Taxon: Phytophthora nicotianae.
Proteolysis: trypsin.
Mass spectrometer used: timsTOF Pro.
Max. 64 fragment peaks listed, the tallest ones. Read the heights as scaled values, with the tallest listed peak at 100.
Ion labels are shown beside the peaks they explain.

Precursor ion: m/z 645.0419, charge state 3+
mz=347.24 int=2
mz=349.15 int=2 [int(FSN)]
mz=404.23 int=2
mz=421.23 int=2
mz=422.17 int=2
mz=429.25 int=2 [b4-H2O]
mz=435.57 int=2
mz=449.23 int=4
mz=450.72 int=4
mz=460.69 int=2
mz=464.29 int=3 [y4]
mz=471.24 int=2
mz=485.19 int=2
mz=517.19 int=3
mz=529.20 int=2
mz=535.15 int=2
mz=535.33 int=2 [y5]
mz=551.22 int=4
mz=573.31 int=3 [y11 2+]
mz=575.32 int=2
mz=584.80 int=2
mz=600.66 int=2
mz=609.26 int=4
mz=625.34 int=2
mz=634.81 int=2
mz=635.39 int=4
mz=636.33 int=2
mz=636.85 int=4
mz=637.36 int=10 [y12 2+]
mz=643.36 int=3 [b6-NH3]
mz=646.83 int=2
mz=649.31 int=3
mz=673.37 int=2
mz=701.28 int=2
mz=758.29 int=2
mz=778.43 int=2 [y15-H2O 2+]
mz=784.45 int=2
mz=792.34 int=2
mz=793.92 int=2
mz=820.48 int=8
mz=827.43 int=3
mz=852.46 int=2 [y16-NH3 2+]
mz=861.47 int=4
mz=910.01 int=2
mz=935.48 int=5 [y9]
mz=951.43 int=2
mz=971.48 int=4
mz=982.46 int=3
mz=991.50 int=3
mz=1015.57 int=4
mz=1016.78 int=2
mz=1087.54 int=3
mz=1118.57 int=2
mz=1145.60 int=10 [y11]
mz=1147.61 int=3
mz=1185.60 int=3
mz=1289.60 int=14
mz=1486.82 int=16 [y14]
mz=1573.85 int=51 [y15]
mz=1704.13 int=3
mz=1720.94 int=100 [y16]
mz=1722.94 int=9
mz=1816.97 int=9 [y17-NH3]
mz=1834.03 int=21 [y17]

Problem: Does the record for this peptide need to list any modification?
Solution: The answer is no.

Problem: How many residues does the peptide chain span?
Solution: The peptide has 18 residues.

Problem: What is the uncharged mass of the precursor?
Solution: 1932.104 Da, obtained as 3 × (m/z − 1.00728).

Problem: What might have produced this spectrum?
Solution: VLFSNVKPLDGEVAGFLK, probability 90%

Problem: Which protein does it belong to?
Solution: Profilin (L914_14971, W2MTL3), residues 88 to 105 (other genes whose proteins hold it: 4).